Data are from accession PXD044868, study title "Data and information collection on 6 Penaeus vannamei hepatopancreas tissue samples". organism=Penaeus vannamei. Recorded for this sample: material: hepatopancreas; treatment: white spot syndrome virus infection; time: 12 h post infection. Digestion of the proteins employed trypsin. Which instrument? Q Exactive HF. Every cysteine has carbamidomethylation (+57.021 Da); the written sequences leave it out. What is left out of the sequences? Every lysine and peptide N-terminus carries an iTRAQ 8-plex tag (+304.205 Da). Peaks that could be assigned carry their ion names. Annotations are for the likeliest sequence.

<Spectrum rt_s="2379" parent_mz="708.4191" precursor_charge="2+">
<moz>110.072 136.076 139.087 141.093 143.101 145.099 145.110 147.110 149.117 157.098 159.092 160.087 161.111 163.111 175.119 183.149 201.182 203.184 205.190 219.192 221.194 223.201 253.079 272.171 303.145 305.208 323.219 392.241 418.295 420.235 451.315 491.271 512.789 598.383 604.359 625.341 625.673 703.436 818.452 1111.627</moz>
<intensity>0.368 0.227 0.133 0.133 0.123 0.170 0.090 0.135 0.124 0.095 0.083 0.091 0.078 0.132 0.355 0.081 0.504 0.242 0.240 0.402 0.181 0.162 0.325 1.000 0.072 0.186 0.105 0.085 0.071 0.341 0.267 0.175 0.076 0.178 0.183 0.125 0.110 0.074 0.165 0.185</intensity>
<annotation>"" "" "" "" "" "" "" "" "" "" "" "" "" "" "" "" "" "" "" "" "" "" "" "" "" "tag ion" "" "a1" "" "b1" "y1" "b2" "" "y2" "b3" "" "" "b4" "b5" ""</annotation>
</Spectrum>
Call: DALVDFK - almost certain, 99%
Modifications: only the fixed ones; Calculated monoisotopic mass: 1414.8281 Da; Mass error: -3.2 ppm; Intensity explained: 21%